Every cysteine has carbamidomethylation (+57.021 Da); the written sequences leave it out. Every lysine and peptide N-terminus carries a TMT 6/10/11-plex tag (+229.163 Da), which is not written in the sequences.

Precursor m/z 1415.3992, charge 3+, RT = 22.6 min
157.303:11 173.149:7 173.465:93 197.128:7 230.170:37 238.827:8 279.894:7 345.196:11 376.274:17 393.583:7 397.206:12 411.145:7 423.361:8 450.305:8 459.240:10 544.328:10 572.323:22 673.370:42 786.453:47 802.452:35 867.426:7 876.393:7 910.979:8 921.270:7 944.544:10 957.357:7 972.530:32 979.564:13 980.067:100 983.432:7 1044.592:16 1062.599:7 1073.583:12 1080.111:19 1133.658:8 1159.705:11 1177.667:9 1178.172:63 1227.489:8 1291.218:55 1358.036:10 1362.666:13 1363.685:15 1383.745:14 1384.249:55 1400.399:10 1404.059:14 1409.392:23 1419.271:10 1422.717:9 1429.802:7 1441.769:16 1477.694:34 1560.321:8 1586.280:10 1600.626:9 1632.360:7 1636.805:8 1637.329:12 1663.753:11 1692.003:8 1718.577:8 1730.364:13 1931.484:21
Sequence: DNLTLWTSSDN(+0.98)GEPEPVAEPSKEEKPAEEK (confident)
Elemental formula: C174[13C]16H299N39[15N]4O65
Calculated mass: 4243.1831 Da
Error: -1.7 ppm
Share of listed intensity explained: 62%
Source protein: 14-3-3 domain-containing protein (CTHT_0054160, G0SBN0)
Observed mass: 4243.176 Da
Fragment annotation: internal PV at 197.13 | whole tag at 230.17 | b1 at 345.20 | y1 at 376.27 | internal EPVA at 397.21 | b2 at 459.24 | a3 at 544.33 | b3 at 572.32 | b4 at 673.37 | b5 at 786.45 | y5 at 802.45 | a6 at 944.54 | b6 at 972.53 | y11^2+ at 980.07 | y12^2+ at 1044.59 | b7 at 1073.58 | y13^2+ at 1080.11 | y6 at 1159.71 | y15^2+ at 1178.17 | y17^2+ at 1291.22 | b10 at 1362.67 | y19^2+ at 1384.25 | precursor-H2O^3+ at 1409.39 | y20^2+ at 1441.77 | b11 at 1477.69 | b13 at 1663.75

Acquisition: organism=Thermochaetoides thermophila. Sample details: strain: CGMCC 3.17990; material: mycelium; medium: CCM medium; time: 3 days growth; temperature: 30, 50 and 55 °C mixed in one TMT set; fraction: 3. Cleavage enzyme: trypsin. Instrument = Q Exactive Plus; fragmentation = HCD.